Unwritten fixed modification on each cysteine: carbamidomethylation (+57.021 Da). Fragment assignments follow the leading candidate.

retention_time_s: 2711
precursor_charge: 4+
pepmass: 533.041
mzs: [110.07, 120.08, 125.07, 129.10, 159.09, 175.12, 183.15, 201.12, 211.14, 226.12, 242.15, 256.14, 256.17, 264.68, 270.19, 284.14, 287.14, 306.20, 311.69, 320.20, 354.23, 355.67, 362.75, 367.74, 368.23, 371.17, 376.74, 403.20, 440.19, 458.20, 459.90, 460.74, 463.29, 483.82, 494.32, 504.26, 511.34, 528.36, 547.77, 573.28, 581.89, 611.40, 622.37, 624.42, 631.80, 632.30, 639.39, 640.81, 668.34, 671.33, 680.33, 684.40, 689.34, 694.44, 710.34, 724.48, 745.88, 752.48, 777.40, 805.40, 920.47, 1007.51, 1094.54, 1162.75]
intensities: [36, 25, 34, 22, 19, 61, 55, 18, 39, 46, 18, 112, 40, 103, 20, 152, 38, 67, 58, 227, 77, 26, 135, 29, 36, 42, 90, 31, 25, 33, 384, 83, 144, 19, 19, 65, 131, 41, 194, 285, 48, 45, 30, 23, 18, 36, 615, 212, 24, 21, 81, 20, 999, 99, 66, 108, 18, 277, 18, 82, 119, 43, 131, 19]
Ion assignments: 175.12: y1+ +R | 573.28: y4+ +PWD | 287.14: y4++ | 710.34: y5+ +H | 355.67: y5++ | 920.47: y7+ +PL | 460.74: y7++ | 1007.51: y8+ +S | 504.26: y8++ | 1094.54: y9+ +S | 547.77: y9++ | 640.81: y10++ +W | 689.34: y11++ +P | 459.90: y11+++ | 745.88: y12++ +L | 270.19: b2+ +LR | 511.34: b4+ +LQ | 256.17: b4++ | 639.39: b5+ +Q | 320.20: b5++ | 752.48: b6+ +L | 376.74: b6++ | 632.30: y10-NH3++ | 680.33: y11-H2O++ | 622.37: b5-NH3+ | 311.69: b5-NH3++ | 367.74: b6-H2O++ | 368.23: b6-NH3++ | 611.40: a5+ | 724.48: a6+ | 183.15: internal LP-CO | 211.14: internal LP | 242.15: internal LQ | 256.14: internal PW-CO | 284.14: internal PW | 371.17: internal PWS | 458.20: internal PWSS | 668.34: internal PWSSPL | 110.07: imm(H) | 159.09: imm(W)
Proposed peptide: LRLQQLPWSSPLHPWDR
Probability correct: 99%
Also possible: -
Modified residues: none | Bond coverage: 11 of 16 | Measured neutral mass: 2128.135 Da

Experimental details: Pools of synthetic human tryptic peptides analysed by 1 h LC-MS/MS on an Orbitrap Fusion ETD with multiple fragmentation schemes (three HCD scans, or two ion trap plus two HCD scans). Conditions of this sample: run type: standard. Fragmentation = HCD. Source: synthetic peptides.